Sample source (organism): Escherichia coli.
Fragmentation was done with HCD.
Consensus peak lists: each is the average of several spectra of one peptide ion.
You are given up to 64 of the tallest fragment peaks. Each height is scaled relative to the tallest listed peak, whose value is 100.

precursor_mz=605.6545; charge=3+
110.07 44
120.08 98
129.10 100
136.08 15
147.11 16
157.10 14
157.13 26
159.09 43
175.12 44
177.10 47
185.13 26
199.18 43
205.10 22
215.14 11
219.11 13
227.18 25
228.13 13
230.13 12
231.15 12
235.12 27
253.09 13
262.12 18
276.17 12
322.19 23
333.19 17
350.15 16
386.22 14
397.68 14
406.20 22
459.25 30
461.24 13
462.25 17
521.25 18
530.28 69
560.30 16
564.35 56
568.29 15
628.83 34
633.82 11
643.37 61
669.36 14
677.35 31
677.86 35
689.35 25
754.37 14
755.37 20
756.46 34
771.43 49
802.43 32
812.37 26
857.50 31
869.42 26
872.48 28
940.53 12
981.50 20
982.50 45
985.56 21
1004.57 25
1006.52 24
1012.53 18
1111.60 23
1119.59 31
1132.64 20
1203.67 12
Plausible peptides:
- KFWPHDFTLLAHFR - confident
Modified residues: none
Protein match: Putative glucose-6-phosphate 1-epimerase (yeaD, P39173)
Order not shown by the fragments: K1-F2
Ion assignments:
- 175.12: y1
- 322.19: y2
- 459.25: y3
- 230.13: y3++
- 530.28: y4
- 643.37: y5
- 756.46: y6
- 857.50: y7
- 1004.57: y8
- 1119.59: y9
- 560.30: y9++
- 628.83: y10++
- 276.17: b2
- 462.25: b3
- 406.20: b6++
- 397.68: b6-NH3++
- 521.25: b8-H2O++
- 157.13: LA-CO internal
- 185.13: LA internal
- 199.18: LL-CO internal
- 215.14: TL internal
- 227.18: LL internal
- 235.12: PH internal
- 253.09: HD internal
- 350.15: PHD internal
- 110.07: immonium H
- 120.08: immonium F
- 159.09: immonium W